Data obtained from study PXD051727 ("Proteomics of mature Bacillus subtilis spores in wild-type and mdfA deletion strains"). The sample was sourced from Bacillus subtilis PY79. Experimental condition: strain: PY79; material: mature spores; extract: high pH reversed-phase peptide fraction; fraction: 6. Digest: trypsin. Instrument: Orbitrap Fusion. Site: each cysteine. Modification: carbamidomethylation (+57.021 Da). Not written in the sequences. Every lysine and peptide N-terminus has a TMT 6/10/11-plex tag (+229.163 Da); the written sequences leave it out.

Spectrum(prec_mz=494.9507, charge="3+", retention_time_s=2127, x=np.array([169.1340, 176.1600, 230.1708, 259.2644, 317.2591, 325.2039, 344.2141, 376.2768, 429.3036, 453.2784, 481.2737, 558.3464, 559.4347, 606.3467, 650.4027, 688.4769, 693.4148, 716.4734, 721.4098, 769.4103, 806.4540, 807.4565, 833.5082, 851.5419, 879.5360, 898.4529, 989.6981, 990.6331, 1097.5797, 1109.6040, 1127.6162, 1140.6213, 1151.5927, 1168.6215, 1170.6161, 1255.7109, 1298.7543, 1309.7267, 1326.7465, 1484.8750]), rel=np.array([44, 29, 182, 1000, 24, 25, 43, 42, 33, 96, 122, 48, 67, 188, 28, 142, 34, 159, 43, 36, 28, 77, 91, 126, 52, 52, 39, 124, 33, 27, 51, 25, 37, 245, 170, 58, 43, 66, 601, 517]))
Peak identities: 806.45: y_6 | 344.21: b_2 +GG | 481.27: b_3 +H | 453.28: a_3 | 230.17: tag ion
Interpretation: GGHPVYLIQNR
Reliability: strong
Chemical formula: C64[13C]4H108N19[15N]O17; Calculated monoisotopic mass: 1481.8306 Da; Share of listed intensity explained: 10%; Observed mass: 1481.830 Da